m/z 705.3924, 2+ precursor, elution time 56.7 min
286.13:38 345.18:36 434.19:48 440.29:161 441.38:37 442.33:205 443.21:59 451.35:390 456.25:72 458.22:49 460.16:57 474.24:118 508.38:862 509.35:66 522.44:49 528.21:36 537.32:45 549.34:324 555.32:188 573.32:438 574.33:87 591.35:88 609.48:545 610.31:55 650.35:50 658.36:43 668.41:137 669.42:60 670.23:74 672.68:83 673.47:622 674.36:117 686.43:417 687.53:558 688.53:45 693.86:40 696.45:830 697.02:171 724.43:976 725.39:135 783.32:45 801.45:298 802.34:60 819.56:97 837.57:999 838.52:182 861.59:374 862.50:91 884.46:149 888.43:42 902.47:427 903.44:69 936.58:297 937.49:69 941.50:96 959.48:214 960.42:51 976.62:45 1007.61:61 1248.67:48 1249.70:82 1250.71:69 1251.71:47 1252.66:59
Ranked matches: {"LDSSAVLDTGK(tmtpro)": "99%"}
Mods: a TMTpro tag on K11; Molecular formula: C54[13C]7H105N13[15N]2O22; Calculated mass: 1408.7734 Da; Error: -2.2 ppm; Cleavages seen: 7 of 10; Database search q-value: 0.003; Order taken from the database: L1-S4
Ion assignments: 837.57 y5, 724.43 y4, 508.38 y2, 696.45 precursor-H2O^2+, 609.48 y3, 573.32 b6, 902.47 b9, 686.43 b7, 451.35 y1, 801.45 b8, 936.58 y6, 959.48 b10, 555.32 b6-H2O, 838.52 y5 M+1, 884.46 b9-H2O, 668.41 b7-H2O, 725.39 y4 M+1, 474.24 b5, 819.56 y5-H2O, 941.50 b10-H2O, 591.35 y9^2+ or y3-H2O, 574.33 b6 M+1, 456.25 b5-H2O, 937.49 y6 M+1, 903.44 b9 M+1, 509.35 y2 M+1, 1007.61 y7, 802.34 b8 M+1, 610.31 y3 M+1, 960.42 b10 M+1, 783.32 b8-H2O, 658.36 a7

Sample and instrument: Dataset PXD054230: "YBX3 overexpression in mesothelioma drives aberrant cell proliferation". Sampled organism(s): Homo sapiens. The sample: material: cultured cells; extract: OOPS interface (RNA-bound proteins); mixed conditions: mesothelioma patient-derived cell lines 7T, 8T, 13T and healthy primary control cells. The digesting enzyme was trypsin. Fragmentation: CID; instrument: Orbitrap Fusion Lumos. Fragment m/z values are accurate only to about 0.5.